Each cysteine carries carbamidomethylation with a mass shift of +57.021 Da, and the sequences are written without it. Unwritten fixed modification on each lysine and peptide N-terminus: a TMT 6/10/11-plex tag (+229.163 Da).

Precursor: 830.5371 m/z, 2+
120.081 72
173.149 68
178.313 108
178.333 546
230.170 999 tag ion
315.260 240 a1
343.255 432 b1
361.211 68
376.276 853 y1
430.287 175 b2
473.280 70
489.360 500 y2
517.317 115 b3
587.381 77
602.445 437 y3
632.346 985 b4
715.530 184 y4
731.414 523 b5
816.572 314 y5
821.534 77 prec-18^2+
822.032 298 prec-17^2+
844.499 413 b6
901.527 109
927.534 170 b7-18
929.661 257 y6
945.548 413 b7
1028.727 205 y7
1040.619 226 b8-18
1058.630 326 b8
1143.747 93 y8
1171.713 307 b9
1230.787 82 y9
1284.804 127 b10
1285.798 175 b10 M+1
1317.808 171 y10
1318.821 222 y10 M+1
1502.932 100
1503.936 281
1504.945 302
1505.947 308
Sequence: LSSDVLTLLIK
Probability: 99%
Molecular formula: C71[13C]8H140N14[15N]2O21; Monoisotopic mass: 1659.0588 Da; Precursor error: +0.5 ppm; Share of listed intensity explained: 82%; Bonds covered: 10 of 10; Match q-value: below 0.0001; Protein: Lon protease homolog, mitochondrial (LONP1, P36776); Species: Homo sapiens; Precursor neutral mass: 1659.060 Da; Order not fixed by the main ion series: none

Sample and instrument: Sample source (organism): Homo sapiens. Experimental condition: material: cultured cells. Proteolysis: trypsin. Acquisition: HCD on Orbitrap Fusion Lumos.